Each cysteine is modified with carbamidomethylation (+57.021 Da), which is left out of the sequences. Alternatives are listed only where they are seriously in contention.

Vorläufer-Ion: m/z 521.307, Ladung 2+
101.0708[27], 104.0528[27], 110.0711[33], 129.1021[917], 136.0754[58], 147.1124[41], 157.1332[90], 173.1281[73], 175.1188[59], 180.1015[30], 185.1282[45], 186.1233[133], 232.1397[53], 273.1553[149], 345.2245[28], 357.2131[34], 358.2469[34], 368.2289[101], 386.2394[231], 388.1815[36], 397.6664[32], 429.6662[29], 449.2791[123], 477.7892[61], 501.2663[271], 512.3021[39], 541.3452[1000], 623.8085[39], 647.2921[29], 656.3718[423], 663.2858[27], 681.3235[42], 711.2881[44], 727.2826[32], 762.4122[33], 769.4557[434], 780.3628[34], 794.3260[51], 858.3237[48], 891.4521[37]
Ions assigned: y1 (175.1188), y2 (232.1397), y3 (345.2245), y5 (541.3452), y6 (656.3718), y7 (769.4557), y8²⁺ (449.2791), y9²⁺ (477.7892), b3 (273.1553), b4 (386.2394), b5 (501.2663), b4-H2O (368.2289), a4 (358.2469), p-H2O²⁺ (512.3021), int. GK (186.1233), int. KLD (357.2131)
Likeliest peptide: SGKLDPVIGR (almost certain, 99%)
Formula: C45H80N14O14 | Calculated monoisotopic mass: 1040.5978 Da | Share of listed intensity explained: 63% | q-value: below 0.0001 | Neutral mass: 1040.599 Da

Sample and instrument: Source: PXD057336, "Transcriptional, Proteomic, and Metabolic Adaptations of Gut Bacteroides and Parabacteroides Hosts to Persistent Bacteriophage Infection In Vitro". Enzyme: trypsin. Instrument: Orbitrap Exploris 480, HCD.